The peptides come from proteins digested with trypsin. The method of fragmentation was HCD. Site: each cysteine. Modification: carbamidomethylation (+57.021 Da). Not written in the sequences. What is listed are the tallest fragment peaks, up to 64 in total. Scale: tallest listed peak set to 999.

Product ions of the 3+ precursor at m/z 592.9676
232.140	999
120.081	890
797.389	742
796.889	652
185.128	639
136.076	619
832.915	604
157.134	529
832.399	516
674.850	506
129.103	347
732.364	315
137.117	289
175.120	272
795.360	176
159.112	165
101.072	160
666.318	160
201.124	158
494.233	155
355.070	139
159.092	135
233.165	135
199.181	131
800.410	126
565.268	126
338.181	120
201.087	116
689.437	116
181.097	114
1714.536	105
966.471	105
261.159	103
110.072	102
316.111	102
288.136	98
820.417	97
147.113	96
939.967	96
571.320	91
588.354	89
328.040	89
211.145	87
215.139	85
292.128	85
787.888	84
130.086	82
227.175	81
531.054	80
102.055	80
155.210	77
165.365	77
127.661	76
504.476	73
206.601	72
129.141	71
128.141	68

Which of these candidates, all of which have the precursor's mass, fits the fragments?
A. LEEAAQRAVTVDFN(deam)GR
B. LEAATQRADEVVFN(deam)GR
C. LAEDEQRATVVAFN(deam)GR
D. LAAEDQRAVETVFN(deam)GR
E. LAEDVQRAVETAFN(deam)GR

Answer: E

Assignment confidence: 0.99
Assignments:
101.072  immonium Q
102.055  immonium E
120.081  immonium F
157.134  a2
175.120  y1
185.128  b2
201.087  internal-AE
232.140  y2
316.111  internal-AED
494.233  y4
565.268  y5
666.318  y6
674.850  y12++
732.364  y13++
787.888  y14-H2O++
795.360  y7
796.889  y14++
797.389  y14++ isotope
832.399  y15++